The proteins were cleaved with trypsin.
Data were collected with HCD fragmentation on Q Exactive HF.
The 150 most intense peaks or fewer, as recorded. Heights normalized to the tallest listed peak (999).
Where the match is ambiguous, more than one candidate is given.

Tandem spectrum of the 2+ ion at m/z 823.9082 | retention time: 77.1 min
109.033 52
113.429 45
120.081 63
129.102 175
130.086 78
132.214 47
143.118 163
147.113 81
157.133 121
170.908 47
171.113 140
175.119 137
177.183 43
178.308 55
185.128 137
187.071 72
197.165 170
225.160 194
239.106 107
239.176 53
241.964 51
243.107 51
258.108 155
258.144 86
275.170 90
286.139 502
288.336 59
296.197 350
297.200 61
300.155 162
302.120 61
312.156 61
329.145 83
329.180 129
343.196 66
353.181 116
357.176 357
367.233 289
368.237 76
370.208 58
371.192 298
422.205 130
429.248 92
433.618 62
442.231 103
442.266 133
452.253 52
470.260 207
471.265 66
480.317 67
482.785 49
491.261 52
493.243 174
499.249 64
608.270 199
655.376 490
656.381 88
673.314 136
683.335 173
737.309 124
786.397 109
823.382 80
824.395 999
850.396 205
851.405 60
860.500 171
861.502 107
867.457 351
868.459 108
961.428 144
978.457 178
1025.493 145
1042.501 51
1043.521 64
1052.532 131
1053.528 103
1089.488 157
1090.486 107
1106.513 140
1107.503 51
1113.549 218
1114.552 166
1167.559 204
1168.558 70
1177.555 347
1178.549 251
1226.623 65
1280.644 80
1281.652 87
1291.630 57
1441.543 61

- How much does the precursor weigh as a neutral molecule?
  Subtract 1.00728 from the m/z and multiply the result by 2: 1645.802 Da.

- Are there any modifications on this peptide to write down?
  Affirmative: oxidation on M13.

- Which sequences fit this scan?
  VADALAQQLEDAM(+15.99)QK (99%)

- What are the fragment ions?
  129.102 -> y1-H2O, 130.086 -> y1-NH3, 143.118 -> a2, 147.113 -> y1, 171.113 -> b2, 258.108 -> ADA internal, 258.144 -> a3, 275.170 -> y2, 286.139 -> b3, 300.155 -> DAL internal, 329.180 -> a4, 353.181 -> QLE-H2O internal, 357.176 -> b4, 370.208 -> QQL internal, 371.192 -> QLE internal, 422.205 -> y3, 429.248 -> y4-CH4SO, 442.266 -> a5, 452.253 -> b5-H2O, 470.260 -> b5, 471.265 -> b5 iso1, 493.243 -> y4, 499.249 -> QQLE internal, 608.270 -> y5, 673.314 -> y6-CH4SO, 737.309 -> y6, 786.397 -> y7-CH4SO, 850.396 -> y7, 851.405 -> y7 iso1, 961.428 -> y8-NH3, 978.457 -> y8, 1089.488 -> y9-NH3, 1090.486 -> y9-NH3 iso1, 1106.513 -> y9, 1113.549 -> y10-CH4SO, 1114.552 -> y10-CH4SO iso1, 1177.555 -> y10, 1178.549 -> y10 iso1

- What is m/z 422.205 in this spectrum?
  m/z 422.205: y3, the last 3 residues (MQK), charge 1+.

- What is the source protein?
  Probable transmembrane GTPase FZO-like, chloroplastic (FZL, Q1KPV0, Arabidopsis thaliana), residues 834 to 848 (shared; other genes: 2).

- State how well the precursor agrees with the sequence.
  Calc. m/z 823.9063, error +2.3 ppm.